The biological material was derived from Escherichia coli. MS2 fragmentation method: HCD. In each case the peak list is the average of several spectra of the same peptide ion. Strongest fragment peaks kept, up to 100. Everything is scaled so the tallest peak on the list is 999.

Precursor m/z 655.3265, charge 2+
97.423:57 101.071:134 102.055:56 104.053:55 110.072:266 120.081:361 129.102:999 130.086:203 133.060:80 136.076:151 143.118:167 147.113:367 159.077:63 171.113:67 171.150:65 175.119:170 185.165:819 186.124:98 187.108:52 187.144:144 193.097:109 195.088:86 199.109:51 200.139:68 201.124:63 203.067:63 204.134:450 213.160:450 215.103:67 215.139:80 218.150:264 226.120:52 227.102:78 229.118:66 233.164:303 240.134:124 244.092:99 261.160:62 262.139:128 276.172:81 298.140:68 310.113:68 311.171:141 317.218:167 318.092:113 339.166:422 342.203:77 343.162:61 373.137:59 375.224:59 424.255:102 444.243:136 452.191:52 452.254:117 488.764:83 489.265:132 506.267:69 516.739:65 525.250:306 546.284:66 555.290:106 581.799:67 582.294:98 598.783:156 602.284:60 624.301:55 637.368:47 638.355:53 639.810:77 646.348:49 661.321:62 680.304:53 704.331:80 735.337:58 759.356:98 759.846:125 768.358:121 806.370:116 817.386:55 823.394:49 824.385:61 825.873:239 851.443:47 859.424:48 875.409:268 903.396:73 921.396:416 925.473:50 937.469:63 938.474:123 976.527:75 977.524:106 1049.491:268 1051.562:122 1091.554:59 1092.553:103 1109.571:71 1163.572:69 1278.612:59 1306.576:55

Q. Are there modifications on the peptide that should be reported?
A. No modification to report.

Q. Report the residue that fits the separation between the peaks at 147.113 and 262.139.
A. The gap amounts to 115.026; the matching residue is aspartate (D) at residue mass 115.027.

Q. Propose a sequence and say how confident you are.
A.
1) LFKDANDMLDK (prob. 0.99)

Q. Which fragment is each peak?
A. 147.113 is y1, 262.139 is y2, 375.224 is y3, 506.267 is y4, 735.337 is y6, 806.370 is y7, 921.396 is y8, 1049.491 is y9, 525.250 is y9 2+, 598.783 is y10 2+, 261.160 is b2, 129.102 is y1-H2O, 130.086 is y1-NH3, 903.396 is y8-H2O, 516.739 is y9-NH3 2+, 233.164 is a2, 104.053 is imm(M), 120.081 is imm(F)

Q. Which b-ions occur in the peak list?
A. b2.

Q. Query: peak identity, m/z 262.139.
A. m/z 262.139 is y2: the last 2 residues (DK), charge 1+.

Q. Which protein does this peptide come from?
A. Methionine synthase (metH, P13009), residues 976 to 986.

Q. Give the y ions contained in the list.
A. y1, y2, y3, y4, y6, y7, y8, y9 and y10.